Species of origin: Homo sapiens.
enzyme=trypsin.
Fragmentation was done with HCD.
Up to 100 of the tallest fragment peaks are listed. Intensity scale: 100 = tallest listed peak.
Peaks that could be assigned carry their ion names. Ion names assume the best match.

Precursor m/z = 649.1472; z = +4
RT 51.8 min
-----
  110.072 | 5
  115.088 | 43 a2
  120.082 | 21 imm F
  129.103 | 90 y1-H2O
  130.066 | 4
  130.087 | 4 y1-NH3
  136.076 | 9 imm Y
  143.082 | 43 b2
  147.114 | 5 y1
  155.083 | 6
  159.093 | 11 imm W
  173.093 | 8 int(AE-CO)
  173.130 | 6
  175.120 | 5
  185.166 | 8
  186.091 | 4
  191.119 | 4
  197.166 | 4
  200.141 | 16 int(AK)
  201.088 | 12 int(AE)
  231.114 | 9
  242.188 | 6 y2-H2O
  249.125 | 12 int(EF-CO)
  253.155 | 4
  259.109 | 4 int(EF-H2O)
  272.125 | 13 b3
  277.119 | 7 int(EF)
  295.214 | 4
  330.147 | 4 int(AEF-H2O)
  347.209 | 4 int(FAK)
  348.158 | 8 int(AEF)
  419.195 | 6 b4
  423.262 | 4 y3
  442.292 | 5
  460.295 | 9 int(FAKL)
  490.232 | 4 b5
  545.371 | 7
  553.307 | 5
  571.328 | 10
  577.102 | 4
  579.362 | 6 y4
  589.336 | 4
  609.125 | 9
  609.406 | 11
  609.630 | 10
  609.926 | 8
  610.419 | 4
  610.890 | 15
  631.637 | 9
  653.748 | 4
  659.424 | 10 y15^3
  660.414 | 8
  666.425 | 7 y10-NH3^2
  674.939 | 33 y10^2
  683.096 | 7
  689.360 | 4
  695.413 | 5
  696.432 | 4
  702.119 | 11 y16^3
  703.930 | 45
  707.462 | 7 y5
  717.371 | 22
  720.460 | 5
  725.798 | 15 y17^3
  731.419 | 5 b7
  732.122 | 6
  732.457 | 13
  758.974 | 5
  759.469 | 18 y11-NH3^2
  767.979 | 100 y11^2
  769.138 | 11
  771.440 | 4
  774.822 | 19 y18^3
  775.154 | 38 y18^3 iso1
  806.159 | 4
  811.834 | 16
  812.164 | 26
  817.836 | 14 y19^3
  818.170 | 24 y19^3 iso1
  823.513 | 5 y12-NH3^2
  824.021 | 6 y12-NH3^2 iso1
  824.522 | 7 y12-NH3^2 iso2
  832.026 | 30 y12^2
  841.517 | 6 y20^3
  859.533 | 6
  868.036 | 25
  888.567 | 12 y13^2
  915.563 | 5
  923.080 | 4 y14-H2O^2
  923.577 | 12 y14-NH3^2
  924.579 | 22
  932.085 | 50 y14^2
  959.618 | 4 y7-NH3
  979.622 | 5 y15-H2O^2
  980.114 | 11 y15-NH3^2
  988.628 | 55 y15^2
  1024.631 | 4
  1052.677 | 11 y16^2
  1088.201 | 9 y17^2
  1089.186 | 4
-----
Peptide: AAEFAKLSIKWMIKIRKRYLK 99%
Mods: none
Calculated monoisotopic mass: 2592.5454 Da
Explained intensity: 68%
Bonds covered: 15 of 20
Neutral mass: 2592.560 Da
Residues whose order the peaks leave open: M12-R16, Y19-L20